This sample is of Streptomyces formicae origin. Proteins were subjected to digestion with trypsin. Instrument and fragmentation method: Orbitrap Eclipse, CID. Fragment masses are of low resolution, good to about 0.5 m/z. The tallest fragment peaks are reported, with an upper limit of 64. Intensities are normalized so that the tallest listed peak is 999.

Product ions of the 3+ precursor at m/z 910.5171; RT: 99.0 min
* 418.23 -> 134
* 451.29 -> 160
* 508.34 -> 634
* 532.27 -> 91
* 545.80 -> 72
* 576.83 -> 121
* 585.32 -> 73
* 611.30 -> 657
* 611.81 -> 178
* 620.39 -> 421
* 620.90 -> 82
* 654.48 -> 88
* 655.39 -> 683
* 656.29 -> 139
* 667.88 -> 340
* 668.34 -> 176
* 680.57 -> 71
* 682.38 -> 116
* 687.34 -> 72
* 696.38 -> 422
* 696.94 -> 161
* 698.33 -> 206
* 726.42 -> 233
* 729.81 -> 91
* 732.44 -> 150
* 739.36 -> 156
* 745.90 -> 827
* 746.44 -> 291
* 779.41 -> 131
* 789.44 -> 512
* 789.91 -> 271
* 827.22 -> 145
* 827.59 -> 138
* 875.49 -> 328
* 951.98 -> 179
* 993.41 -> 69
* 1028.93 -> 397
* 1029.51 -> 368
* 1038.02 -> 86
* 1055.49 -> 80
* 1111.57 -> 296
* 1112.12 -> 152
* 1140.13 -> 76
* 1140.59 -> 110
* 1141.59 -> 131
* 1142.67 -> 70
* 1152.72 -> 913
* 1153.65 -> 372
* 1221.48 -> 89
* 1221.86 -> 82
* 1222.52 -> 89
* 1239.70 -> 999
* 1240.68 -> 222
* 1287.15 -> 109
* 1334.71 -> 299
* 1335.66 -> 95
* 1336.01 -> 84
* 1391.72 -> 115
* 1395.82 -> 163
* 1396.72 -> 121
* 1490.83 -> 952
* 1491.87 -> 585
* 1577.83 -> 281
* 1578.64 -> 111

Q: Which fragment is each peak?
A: 1239.70 (y9), 1490.83 (b12), 1152.72 (y8), 745.90 (b12^2), 655.39 (y3), 611.30 (b9^2), 508.34 (y2), 1491.87 (b12+i), 789.44 (b13^2), 696.38 (b11^2), 620.39 (y9^2), 1153.65 (y8+i), 667.88 (b10^2), 1334.71 (b10), 1111.57 (b19^2), 1577.83 (b13), 726.42 (y4), 1240.68 (y9+i), 698.33 (y11^2), 951.98 (b16^2), 1395.82 (y11), 451.29 (y1), 739.36 (b4), 656.29 (y3+i), 827.59 (y5), 418.23 (b1), 576.83 (y8^2), 1396.72 (y11+i), 682.38 (b3), 1391.72 (b11), 1578.64 (b13+i), 1140.59 (b20^2), 1335.66 (b10+i), 654.48 (a3), 1038.02 (b18^2), 1055.49 (y7), 687.34 (b11-H2O^2), 993.41 (b17-H2O^2)

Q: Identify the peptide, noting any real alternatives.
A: (+304.21)-LTYGPASNLLGVSPDLTAFGK(+304.21)
P(correct): 99%
Next best: none close

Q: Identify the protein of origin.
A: glutamate-1-semialdehyde 2,1-aminomutase (KY5_4566, A0A291QDM9), residues 236 to 256.

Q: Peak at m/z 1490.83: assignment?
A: Peak m/z 1490.83 -> b12: the first 12 residues (LTYGPASNLLGV), charge 1+.

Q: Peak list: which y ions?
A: y1, y2, y3, y4, y5, y7, y8, y9 and y11.

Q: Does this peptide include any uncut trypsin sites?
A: It has none.